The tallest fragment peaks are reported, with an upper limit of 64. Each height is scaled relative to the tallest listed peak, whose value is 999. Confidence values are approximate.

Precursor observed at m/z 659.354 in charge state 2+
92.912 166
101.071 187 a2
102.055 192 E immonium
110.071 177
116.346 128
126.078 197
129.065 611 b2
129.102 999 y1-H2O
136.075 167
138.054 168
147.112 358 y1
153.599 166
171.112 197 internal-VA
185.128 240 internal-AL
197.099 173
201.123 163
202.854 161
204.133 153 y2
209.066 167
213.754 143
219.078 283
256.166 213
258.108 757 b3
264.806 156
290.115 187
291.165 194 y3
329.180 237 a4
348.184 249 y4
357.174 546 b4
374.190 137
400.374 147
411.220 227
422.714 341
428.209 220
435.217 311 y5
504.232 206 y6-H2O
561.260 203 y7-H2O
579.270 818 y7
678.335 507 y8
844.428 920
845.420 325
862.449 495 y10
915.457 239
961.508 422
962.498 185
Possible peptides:
  AGEVVALVGSSGSGK	0.99
Mods: none; Elemental formula: C55H96N16O21; Cleavages seen: 11 of 14; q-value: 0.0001; Protein match: Lipid A export ATP-binding/permease protein MsbA (msbA, A0A0K2GGG4); Residues: 364-378; Precursor neutral mass: 1316.693 Da; Residues whose order the peaks leave open: A1-G2, A6-L7, G9-S10

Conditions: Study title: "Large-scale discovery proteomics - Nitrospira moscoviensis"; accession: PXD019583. The origin of the sample is Nitrospira moscoviensis. Experimental condition: run type: fraction series; strain: M-1; genome: NZ_CP011801.1; material: cells; medium: NOB mineral salts medium with nitrite; setting: membrane bioreactor, steady state; extract: soluble protein fraction, high pH reversed-phase fractionated; fraction: high pH fraction 4. The peptides result from digestion with trypsin. The peptides were measured on Q Exactive.